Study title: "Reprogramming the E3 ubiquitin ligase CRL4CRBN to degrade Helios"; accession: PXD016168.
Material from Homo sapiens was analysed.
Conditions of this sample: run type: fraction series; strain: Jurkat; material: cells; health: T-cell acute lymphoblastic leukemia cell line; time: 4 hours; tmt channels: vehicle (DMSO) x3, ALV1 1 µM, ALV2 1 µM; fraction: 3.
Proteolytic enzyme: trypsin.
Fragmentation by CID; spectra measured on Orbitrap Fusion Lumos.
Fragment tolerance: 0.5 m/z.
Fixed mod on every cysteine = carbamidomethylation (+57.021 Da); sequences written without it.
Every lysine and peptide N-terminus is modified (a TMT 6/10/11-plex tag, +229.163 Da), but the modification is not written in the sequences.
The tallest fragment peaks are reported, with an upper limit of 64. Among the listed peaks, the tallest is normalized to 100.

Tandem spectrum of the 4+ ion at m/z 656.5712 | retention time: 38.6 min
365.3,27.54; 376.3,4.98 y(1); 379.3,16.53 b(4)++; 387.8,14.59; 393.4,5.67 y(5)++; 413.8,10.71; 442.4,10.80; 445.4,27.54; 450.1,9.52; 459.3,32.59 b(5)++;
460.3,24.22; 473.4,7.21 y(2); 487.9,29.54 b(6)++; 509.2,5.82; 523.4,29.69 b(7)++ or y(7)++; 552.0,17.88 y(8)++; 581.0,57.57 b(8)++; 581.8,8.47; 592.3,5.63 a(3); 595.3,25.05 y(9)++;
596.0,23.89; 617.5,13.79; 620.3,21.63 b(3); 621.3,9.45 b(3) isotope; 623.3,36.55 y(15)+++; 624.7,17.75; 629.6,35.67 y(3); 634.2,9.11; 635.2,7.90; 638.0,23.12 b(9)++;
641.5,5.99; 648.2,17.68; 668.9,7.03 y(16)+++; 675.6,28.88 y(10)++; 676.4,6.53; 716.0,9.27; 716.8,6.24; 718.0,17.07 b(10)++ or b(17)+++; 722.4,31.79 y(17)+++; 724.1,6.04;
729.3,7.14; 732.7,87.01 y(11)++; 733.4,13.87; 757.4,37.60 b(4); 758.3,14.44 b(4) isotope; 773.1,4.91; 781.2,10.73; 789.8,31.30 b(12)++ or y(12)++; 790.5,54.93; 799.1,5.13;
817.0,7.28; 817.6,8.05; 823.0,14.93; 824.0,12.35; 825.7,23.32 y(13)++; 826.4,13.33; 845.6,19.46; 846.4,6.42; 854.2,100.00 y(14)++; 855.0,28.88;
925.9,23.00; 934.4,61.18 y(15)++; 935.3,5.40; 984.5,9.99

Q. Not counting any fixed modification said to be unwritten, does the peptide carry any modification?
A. Negative.

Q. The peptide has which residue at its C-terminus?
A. Lysine, K.

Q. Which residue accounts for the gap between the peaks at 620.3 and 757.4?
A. Spacing 137.1 -> histidine (H), residue mass 137.1.

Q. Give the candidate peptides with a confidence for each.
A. TECHCGADNCSGFLGVRPK, 99%